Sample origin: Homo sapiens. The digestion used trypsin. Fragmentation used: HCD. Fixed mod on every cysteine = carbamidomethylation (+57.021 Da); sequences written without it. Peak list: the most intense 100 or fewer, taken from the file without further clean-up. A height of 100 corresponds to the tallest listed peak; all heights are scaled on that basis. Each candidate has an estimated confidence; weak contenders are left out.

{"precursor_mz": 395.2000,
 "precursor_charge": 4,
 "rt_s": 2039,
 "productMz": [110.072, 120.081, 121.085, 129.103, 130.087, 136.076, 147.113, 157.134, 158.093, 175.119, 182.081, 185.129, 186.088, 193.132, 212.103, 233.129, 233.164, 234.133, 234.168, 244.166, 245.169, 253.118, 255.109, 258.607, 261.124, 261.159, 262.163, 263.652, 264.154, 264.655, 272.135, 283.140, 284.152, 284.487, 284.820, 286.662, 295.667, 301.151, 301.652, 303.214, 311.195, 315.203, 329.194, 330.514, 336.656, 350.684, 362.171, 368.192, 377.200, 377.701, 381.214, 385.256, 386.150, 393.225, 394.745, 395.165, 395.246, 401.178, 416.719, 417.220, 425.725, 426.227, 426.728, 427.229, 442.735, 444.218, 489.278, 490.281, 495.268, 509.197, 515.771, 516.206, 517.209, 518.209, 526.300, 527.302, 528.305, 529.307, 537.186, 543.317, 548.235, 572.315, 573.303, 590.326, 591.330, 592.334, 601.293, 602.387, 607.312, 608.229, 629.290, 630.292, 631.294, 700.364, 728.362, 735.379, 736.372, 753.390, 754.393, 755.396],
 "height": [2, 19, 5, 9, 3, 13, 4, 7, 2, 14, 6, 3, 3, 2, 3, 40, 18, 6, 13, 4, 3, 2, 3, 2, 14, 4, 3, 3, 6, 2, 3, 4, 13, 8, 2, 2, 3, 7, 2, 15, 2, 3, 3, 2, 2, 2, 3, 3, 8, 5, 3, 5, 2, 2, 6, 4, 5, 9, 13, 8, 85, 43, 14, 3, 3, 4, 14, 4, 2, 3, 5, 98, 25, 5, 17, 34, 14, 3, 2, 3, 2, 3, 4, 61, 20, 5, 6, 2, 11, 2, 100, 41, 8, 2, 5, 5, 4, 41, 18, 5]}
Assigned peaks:
- 175.12: y1 +R
- 303.21: y2 +K
- 489.28: y4 +GE
- 590.33: y5 +T
- 295.67: y5++
- 753.39: y6 +Y
- 377.20: y6++
- 425.73: y7++ +P
- 284.15: y7+++
- 272.14: b2 +DR
- 401.18: b3 +E
- 516.21: b4 +D
- 258.61: b4++
- 629.29: b5 +L
- 728.36: b6 +V
- 158.09: y1-NH3
- 572.32: y5-H2O
- 573.30: y5-NH3
- 286.66: y5-H2O++
- 735.38: y6-H2O
- 368.19: y6-H2O++
- 416.72: y7-H2O++
- 255.11: b2-NH3
- 601.29: a5
- 700.36: a6
- 233.13: internal-PY-CO
- 261.12: internal-PY
- 362.17: internal-PYT
- 548.24: internal-PYTGE
- 136.08: imm. Y
- 234.13: internal-PY-CO iso1
- 284.49: y7+++ iso1
- 284.82: y7+++ iso2
- 377.70: y6++ iso1
- 417.22: y7-H2O++ iso1
- 426.23: y7++ iso1
- 426.73: y7++ iso2
- 427.23: y7++ iso3
- 490.28: y4 iso1
- 517.21: b4 iso1
- 518.21: b4 iso2
- 591.33: y5 iso1
- 592.33: y5 iso2
- 630.29: b5 iso1
- 631.29: b5 iso2
- 754.39: y6 iso1
- 755.40: y6 iso2
Rank 1: DREDLVPYTGEKR, 90%
Modifications: none
Formula: C67H108N20O24
Theoretical neutral mass: 1576.7845 Da
Precursor mass error: -8.6 ppm
Matched intensity: 74%
Backbone bonds with an ion: 10 of 12
Source protein: Tropomodulin-1 (TMOD1, P28289)
Organism: Homo sapiens
Neutral mass: 1576.771 Da
Order taken from the database: D1-R2, G10-E11